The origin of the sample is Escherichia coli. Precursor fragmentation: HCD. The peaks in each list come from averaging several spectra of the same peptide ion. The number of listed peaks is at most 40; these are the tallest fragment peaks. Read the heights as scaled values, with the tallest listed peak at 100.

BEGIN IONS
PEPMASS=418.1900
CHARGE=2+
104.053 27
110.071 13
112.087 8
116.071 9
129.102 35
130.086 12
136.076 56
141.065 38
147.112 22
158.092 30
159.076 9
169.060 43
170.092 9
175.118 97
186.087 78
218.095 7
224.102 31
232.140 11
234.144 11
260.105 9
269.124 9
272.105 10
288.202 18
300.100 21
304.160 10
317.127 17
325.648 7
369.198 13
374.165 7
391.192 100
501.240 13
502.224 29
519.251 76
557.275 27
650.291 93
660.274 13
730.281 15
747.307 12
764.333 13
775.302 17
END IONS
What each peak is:
391.192,y3
175.118,y1
650.291,y5
186.087,b2
519.251,y4
169.060,b2-NH3
158.092,a2
502.224,y4-NH3
104.053,M immonium
300.100,b3-NH3
317.127,b3
501.240,y4-H2O
764.333,y6
747.307,y6-NH3
304.160,y2
260.105,int MQ
112.087,R-NH3 immonium
325.648,y5(2+)
374.165,y3-NH3
Interpretation: ANMQSER (firm)
Share of listed intensity explained: 64%